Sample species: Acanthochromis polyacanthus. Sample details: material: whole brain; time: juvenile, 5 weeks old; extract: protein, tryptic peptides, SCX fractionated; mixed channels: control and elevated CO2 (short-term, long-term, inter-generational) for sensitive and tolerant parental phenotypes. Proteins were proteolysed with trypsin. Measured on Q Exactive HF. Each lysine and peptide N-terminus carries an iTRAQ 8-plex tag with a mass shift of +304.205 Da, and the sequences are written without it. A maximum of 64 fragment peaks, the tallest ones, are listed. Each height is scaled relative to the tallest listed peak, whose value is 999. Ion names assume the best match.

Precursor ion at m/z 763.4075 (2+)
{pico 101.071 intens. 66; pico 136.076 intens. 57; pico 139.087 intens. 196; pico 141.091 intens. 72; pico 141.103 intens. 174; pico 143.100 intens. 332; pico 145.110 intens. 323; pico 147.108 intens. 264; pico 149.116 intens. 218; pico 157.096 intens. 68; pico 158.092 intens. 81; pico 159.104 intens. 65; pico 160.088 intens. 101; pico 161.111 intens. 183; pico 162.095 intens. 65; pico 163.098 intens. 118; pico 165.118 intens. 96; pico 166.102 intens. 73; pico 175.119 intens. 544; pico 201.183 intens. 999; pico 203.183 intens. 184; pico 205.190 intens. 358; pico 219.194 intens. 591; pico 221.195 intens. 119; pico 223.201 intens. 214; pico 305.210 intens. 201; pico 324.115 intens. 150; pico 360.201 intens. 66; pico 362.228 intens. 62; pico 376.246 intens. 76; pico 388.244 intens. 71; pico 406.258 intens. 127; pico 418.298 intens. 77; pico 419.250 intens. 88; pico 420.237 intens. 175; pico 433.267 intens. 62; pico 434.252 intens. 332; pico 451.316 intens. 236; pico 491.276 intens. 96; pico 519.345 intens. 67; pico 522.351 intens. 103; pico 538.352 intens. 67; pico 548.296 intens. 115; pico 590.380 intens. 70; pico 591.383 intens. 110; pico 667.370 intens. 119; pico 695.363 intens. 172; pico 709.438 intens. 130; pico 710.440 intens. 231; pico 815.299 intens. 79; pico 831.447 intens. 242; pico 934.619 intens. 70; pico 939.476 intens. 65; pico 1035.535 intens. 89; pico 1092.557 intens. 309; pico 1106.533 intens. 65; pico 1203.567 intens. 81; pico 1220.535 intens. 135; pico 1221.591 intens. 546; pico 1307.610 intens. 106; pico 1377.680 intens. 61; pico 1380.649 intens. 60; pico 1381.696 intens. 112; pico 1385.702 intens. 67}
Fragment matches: 175.119 is y1, 360.201 is y3, 831.447 is y7, 1035.535 is y9, 1092.557 is y10, 434.252 is b1, 491.276 is b2, 548.296 is b3, 695.363 is b4, 939.476 is b6, 158.092 is y1-NH3, 406.258 is a1, 667.370 is a4, 101.071 is Q immonium, 305.210 is tag ion
Top candidate: EGGFPFVQGQR
Assignment confidence: 99%
Other possibilities: none
Calculated mass: 1524.7992 Da
Cleavages seen: 7 of 10
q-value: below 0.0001
Protein's organism: Acanthochromis polyacanthus
Precursor neutral mass: 1524.800 Da